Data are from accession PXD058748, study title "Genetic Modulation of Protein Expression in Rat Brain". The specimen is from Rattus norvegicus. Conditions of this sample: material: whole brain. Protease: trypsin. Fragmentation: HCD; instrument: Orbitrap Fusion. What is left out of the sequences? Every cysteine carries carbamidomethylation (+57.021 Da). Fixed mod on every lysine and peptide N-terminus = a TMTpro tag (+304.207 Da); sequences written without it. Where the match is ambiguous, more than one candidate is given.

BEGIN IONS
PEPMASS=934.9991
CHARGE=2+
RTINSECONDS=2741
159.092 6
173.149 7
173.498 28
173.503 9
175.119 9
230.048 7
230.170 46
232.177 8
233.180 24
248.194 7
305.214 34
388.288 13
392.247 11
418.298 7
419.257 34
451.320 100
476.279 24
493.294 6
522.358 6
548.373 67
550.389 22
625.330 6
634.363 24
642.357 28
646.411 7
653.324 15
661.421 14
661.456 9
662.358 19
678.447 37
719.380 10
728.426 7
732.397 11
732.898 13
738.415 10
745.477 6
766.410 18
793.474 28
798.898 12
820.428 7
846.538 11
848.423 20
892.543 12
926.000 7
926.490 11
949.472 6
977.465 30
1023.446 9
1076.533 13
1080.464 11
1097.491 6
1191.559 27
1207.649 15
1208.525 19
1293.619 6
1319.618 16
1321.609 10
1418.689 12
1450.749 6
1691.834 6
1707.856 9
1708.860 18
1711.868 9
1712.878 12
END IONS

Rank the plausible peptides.
NGWGEEVDQVK
Confidence in the match: 99%

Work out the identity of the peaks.
* 451.320 = y_1
* 678.447 = y_3
* 419.257 = b_1
* 305.214 = tag ion
* 977.465 = b_6
* 793.474 = y_4
* 1191.559 = b_8
* 476.279 = b_2
* 634.363 = a_3
* 550.389 = y_2
* 848.423 = b_5
* 662.358 = b_3
* 1319.618 = b_9
* 1207.649 = y_8
* 661.421 = y_3-NH3
* 1076.533 = b_7
* 1418.689 = b_10
* 892.543 = y_5
* 926.490 = p-NH3²⁺
* 719.380 = b_4
* 820.428 = a_5
* 926.000 = p-H2O²⁺
* 949.472 = a_6
* 159.092 = imm W
* 1450.749 = y_10

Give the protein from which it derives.
Trinucleotide repeat containing adaptor 6B (Tnrc6b, A0A0G2K6R0), residues 783 to 793 (not unique: other genes encoding it, 1).

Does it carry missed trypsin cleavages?
No.